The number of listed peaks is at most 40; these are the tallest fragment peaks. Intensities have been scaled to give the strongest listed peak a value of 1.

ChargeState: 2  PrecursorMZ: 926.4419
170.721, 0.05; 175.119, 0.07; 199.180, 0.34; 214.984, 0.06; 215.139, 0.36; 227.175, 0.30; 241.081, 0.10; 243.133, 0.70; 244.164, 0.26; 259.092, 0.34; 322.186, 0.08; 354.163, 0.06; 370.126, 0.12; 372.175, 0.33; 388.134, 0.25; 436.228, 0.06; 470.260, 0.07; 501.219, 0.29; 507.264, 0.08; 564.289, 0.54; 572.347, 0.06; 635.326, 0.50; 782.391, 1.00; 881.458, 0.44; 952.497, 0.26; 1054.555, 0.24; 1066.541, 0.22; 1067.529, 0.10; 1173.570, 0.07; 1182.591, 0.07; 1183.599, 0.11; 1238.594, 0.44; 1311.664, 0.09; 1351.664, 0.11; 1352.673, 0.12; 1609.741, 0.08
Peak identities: [(175.119, "y1"), (322.186, "y2"), (436.228, "y3"), (507.264, "y4"), (564.289, "y5"), (635.326, "y6"), (782.391, "y7"), (881.458, "y8"), (952.497, "y9"), (1066.541, "y10"), (1238.594, "y12"), (1351.664, "y13"), (1609.741, "y15"), (243.133, "b2"), (372.175, "b3"), (501.219, "b4"), (354.163, "b3-H2O"), (215.139, "a2"), (241.081, "int EE-H2O"), (259.092, "int EE"), (370.126, "int EEE-H2O"), (388.134, "int EEE"), (1352.673, "y13 M+1")]
Possible identities: {"IEEELGDNAVFAGANFR": 0.90}
Modified residues: none | Chemical formula: C81H122N22O28 | Precursor error: -5.7 ppm | Intensity explained: 78% | Backbone bonds with an ion: 14 of 16 | Precursor neutral mass: 1850.869 Da | Residues whose order the peaks leave open: I1-E2, G6-D7

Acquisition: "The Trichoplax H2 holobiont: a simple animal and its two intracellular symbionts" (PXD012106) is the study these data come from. Sample source (organism): Trichoplax sp. H2. The sample: material: whole animals. Digestion was done with trypsin. Data were collected with HCD fragmentation on Q Exactive.